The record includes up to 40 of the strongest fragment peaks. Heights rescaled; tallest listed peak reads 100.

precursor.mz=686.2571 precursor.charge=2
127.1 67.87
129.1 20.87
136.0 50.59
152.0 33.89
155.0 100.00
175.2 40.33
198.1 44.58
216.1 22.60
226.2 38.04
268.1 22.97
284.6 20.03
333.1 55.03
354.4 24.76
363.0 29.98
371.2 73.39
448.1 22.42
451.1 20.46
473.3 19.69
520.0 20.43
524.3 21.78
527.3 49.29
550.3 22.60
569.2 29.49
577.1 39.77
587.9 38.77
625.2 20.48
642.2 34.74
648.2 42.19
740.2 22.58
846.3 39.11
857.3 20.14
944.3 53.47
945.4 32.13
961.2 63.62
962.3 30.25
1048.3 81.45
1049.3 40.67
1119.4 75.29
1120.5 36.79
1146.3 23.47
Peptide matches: {"GPASDS[Phospho]EAEDASR": "very strong"}
Modified residues: phosphorylation on S6
Elemental formula: C49H79N16O28P
Calculated mass: 1370.4987 Da
Matched intensity: 54%
Protein: Protein IWS1 homolog (Iws1, Q8C1D8)
Residues: 258-270
Measured neutral mass: 1370.500 Da
Stretches of unproven order: G1-P2, S4-D5, S6-E7, A11-S12
Annotation: 175.2 y1, 333.1 y3, 448.1 y4, 577.1 y5, 648.2 y6, 944.3 y8, 1146.3 y10, 155.0 b2, 226.2 b3, 846.3 y8-98, 1048.3 y10-98, 1119.4 y11-98, 127.1 a2, 198.1 a3, 945.4 y8 M+1, 1049.3 y10-98 M+1, 1120.5 y11-98 M+1

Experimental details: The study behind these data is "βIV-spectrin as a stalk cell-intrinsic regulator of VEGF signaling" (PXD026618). The sample derives from Mus musculus. Experimental condition: material: endothelial cells; extract: phosphopeptide enrichment, TiO2. The mass spectrometer used for acquisition was Orbitrap Fusion Lumos. Fragments were measured at unit resolution, so match them within 0.5 m/z.